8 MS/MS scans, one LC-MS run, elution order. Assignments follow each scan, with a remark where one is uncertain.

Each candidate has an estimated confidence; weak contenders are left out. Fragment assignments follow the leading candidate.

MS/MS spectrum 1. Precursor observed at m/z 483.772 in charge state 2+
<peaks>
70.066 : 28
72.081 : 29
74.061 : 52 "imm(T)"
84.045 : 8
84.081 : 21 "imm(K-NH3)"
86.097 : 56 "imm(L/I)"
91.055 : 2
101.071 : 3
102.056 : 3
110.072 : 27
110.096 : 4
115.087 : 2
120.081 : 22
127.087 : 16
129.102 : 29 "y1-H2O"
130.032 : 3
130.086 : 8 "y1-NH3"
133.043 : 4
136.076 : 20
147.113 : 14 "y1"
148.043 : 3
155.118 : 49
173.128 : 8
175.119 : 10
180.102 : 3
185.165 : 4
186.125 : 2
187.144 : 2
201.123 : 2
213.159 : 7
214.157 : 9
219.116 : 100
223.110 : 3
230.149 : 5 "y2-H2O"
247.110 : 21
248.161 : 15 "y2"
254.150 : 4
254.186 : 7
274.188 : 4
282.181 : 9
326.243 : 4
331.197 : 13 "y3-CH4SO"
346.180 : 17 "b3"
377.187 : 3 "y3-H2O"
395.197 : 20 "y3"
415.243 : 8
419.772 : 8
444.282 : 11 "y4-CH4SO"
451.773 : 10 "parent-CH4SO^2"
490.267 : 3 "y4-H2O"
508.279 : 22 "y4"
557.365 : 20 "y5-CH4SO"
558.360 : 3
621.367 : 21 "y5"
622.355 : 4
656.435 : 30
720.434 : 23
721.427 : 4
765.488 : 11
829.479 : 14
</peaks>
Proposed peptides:
* MLTILM[+15.9949]TK | probable, 85%
* other | outside chance, 15%
Chemical formula: C42H79N9O12S2; Calculated mass: 965.5290 Da; Explained intensity: 39%; Organism: Dreissena polymorpha; Precursor neutral mass: 965.529 Da; Order taken from the database: M1-T3

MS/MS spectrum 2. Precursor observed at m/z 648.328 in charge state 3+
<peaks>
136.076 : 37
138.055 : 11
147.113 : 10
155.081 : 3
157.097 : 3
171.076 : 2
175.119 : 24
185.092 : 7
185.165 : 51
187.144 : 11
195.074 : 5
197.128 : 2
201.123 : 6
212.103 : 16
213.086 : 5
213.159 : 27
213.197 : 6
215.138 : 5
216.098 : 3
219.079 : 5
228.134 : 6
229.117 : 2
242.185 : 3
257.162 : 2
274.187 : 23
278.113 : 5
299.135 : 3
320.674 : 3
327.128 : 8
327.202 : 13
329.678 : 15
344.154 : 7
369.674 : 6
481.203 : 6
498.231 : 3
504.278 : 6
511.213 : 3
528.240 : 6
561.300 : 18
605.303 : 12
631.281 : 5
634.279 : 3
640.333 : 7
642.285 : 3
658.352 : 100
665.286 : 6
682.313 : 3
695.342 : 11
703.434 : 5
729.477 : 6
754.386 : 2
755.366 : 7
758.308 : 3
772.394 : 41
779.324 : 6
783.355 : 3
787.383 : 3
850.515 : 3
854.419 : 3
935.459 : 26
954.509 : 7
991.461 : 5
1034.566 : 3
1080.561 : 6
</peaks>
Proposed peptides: no peptide assigned
Precursor neutral mass: 1941.962 Da

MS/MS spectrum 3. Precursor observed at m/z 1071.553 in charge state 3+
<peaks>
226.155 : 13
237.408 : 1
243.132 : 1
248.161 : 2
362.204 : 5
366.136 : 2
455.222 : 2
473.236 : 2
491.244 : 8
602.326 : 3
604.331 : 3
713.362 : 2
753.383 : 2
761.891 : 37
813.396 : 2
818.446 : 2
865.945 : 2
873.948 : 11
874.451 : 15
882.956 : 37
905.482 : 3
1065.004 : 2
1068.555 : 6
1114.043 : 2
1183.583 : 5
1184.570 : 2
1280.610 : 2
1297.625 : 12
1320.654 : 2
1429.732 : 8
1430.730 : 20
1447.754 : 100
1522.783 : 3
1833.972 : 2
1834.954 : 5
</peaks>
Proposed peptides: no confident match
Precursor neutral mass: 3211.637 Da

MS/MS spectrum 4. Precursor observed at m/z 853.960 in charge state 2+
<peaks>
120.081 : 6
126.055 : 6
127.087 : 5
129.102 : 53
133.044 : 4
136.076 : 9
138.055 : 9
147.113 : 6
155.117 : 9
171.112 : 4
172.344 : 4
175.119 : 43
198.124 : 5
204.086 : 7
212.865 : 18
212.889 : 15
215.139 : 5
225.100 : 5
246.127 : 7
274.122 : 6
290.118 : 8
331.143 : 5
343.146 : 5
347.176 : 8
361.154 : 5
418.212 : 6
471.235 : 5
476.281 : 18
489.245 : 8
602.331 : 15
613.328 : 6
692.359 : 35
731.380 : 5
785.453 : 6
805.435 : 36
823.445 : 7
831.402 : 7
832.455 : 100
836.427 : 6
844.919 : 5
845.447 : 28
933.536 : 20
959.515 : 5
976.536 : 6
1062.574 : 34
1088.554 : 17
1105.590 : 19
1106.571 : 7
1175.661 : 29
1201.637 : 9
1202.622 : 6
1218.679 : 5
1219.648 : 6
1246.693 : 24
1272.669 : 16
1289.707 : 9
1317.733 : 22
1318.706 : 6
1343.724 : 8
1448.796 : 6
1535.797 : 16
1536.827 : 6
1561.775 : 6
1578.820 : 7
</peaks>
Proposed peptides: no confident match
Precursor neutral mass: 1705.905 Da

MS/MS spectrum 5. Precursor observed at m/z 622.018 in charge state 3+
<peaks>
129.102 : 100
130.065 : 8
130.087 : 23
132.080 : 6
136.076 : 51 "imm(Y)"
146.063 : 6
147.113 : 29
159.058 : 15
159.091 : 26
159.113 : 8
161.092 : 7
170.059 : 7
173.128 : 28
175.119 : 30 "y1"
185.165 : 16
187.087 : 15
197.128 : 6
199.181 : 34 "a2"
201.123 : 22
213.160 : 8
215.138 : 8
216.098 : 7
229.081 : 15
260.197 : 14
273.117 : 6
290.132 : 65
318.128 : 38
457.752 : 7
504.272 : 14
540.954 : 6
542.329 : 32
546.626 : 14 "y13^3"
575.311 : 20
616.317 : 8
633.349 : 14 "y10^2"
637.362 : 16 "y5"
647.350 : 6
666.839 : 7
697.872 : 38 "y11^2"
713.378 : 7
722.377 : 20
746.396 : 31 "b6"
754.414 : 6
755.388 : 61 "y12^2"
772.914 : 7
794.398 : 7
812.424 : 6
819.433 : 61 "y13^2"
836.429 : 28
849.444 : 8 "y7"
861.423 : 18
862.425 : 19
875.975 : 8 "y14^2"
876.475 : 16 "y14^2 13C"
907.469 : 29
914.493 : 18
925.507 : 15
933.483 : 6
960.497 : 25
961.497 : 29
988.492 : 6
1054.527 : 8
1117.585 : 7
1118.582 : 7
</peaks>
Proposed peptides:
* LLKDEFLRPDLVYSR | secure, 98%
Chemical formula: C86H138N22O24; Calculated mass: 1863.0254 Da; Explained intensity: 31%; Organism: Dreissena polymorpha; Precursor neutral mass: 1863.032 Da; Order taken from the database: L7-R8, P9-D10, L11-S14

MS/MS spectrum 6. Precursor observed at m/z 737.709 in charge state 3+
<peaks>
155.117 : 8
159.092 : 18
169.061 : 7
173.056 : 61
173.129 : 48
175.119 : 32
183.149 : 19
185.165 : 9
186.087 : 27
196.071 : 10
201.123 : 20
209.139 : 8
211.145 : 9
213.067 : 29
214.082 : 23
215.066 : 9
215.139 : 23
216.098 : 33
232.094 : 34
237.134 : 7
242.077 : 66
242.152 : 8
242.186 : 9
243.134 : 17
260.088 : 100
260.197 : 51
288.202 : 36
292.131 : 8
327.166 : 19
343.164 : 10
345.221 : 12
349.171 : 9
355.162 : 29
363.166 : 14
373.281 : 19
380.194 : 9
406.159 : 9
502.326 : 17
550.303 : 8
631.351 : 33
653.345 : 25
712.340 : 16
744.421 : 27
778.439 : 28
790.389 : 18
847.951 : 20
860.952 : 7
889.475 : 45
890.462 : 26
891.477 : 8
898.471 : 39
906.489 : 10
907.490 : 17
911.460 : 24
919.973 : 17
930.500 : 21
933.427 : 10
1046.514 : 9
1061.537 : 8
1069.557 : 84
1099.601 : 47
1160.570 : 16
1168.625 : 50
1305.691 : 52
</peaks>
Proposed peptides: no reliable match
Precursor neutral mass: 2210.105 Da

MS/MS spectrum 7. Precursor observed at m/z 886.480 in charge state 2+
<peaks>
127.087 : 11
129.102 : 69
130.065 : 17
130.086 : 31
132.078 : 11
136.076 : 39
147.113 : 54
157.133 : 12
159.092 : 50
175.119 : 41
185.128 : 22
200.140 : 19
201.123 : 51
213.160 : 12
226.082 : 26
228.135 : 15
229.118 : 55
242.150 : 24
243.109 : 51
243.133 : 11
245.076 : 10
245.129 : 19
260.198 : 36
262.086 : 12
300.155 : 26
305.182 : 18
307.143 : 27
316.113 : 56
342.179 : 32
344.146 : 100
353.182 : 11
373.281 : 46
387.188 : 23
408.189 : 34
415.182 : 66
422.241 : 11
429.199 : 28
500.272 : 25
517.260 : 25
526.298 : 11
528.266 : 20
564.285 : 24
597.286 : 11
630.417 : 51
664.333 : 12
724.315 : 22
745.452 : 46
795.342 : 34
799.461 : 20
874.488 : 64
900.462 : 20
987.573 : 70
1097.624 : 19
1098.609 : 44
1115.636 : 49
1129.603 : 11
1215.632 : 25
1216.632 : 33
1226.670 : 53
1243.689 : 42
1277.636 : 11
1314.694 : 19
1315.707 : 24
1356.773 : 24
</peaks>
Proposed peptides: no reliable match
Precursor neutral mass: 1770.945 Da

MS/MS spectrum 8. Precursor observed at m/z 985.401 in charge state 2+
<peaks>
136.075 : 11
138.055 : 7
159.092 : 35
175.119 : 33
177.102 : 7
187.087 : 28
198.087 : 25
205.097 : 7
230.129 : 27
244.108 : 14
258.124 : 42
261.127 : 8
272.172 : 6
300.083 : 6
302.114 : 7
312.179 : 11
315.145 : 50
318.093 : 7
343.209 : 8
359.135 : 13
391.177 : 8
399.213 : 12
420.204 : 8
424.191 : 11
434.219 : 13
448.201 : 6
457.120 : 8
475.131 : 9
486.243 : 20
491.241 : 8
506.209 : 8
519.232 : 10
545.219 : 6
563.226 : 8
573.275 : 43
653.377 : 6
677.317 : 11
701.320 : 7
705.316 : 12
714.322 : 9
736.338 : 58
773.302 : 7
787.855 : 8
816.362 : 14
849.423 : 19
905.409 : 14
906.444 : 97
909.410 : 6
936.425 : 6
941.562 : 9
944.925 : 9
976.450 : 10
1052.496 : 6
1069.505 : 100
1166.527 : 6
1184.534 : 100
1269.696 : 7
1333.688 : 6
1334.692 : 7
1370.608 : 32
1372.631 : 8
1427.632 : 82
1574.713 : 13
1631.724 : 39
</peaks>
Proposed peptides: none found
Precursor neutral mass: 1968.787 Da

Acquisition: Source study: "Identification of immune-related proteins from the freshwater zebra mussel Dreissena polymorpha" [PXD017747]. The sample was prepared from Dreissena polymorpha. Protease used: trypsin. The measurements were made on Q Exactive HF.